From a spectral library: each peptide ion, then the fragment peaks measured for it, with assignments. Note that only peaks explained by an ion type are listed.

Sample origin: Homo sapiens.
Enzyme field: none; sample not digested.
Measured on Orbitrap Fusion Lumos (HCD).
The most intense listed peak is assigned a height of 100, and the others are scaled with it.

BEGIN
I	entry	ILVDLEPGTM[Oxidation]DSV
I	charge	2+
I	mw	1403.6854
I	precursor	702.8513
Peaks
118.086 3 <y1>; 199.180 37 <a2>; 205.118 12 <y2>; 227.175 43 <b2>; 256.129 6 <internal-PGT>;
326.244 4 <b3>; 328.186 20 <internal-LVD>; 358.161 18 <internal-DLE>; 364.116 4 <internal-TM[Oxidation]D>; 403.165 9 <internal-PGTM[Oxidation]>;
413.276 6 <a4>; 441.271 18 <b4>; 457.228 9 <internal-VDLE>; 467.180 4 <y4>; 518.191 31 <internal-PGTM[Oxidation]D>;
526.359 4 <a5>; 554.357 4 <b5>; 605.224 13 <internal-PGTM[Oxidation]DS>; 625.248 3 <y6>; 658.305 37 <y7-CH4SO>;
683.402 9 <b6>; 722.302 100 <y7>
END
Match confidence: near certain, 99%

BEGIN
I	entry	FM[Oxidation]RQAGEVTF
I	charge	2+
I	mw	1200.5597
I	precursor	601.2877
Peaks
120.081 46 <imm F>; 166.086 42 <y1>; 267.134 69 <y2>; 418.689 22 <b7++>; 650.308 21 <b5>;
772.375 44 <b7-CH4SO>; 836.371 100 <b7>; 871.440 31 <b8-CH4SO>; 907.447 27 <a8>; 935.440 59 <b8>;
972.494 13 <b9-CH4SO>; 1036.491 14 <b9>
END
Match confidence: near certain, 99%